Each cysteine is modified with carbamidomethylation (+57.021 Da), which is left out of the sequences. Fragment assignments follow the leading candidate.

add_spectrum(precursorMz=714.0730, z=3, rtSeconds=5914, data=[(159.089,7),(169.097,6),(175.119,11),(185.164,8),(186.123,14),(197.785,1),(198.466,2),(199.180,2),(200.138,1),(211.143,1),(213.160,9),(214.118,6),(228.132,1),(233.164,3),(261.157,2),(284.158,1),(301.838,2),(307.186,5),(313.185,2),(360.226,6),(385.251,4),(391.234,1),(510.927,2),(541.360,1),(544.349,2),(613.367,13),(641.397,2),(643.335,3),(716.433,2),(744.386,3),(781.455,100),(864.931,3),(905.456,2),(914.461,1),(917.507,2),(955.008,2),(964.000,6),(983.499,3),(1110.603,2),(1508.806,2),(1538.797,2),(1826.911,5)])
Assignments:
mz,ion
175.12,y(1) +R
613.37,y(5)
307.19,y(5)²⁺
781.46,y(7) +PA
391.23,y(7)²⁺
1110.60,y(10) +DTI
213.16,b(2) +VL
360.23,b(3) +F
544.35,b(5) +IA
716.43,b(7) +TA
917.51,b(9) +NS
185.16,a(2)
169.10,internal PA
211.14,internal IP
Plausible peptides:
1. VLFIATANSLDTIPAPLLDR, probability 0.90
Chemical formula: C98H162N24O29
Mass error: +1.5 ppm
Bond coverage: 9 of 19
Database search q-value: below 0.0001
Organism: Sordaria macrospora
Measured neutral mass: 2139.197 Da
Stretches of unproven order: V1-L2, I4-A5, T6-A7, N8-S9, D11-I13, P14-A15, P16-D19

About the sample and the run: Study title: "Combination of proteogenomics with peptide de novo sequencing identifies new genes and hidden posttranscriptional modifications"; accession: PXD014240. The sample was prepared from Sordaria macrospora. Experimental condition: strain: R19027 (wild type); genotype: wild type; genome: PRJNA391581; material: mycelium; time: 7 days; medium: BMM liquid medium; method: trypsin digestion, pH 8. Enzymatic digestion was performed using trypsin.